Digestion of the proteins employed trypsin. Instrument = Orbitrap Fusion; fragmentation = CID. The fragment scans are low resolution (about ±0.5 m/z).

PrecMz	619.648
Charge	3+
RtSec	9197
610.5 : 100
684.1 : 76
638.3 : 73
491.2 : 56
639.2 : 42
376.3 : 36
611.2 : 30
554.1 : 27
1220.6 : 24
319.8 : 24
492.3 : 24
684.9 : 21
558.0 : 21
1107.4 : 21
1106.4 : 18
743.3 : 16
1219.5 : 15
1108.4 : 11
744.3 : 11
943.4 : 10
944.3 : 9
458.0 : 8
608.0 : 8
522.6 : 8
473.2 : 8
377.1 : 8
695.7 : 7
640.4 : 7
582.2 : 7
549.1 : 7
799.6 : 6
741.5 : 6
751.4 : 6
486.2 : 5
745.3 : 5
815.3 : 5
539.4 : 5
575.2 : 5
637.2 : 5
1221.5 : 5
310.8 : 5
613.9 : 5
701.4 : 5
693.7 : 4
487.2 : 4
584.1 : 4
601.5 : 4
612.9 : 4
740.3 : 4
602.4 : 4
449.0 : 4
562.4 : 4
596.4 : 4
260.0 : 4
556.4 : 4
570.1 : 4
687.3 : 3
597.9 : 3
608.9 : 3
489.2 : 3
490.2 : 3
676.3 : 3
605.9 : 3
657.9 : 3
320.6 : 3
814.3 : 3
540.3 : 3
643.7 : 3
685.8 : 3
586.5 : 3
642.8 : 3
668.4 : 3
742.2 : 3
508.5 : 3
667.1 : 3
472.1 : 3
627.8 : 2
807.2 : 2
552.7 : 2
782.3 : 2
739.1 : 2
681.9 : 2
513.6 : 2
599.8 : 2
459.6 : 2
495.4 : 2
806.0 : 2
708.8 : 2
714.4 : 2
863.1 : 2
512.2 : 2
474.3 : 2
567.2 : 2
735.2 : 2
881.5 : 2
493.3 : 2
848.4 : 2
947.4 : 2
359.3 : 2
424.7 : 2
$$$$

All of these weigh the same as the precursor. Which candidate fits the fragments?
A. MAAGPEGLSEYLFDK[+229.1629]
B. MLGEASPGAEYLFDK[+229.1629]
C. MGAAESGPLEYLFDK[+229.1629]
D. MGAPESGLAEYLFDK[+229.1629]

Answer: D

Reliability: 0.99
Assignments: [(260.0, "b3"), (319.8, "y3^2"), (376.3, "y1"), (377.1, "y1 isotope"), (458.0, "y5^2"), (486.2, "b5"), (491.2, "y2"), (492.3, "y2 isotope"), (554.1, "b11^2"), (558.0, "y7^2"), (610.5, "b12^2"), (638.3, "y3"), (642.8, "y9^2"), (684.1, "b13^2"), (743.3, "b8"), (751.4, "y4"), (814.3, "b9"), (943.4, "b10"), (1106.4, "b11"), (1219.5, "b12")]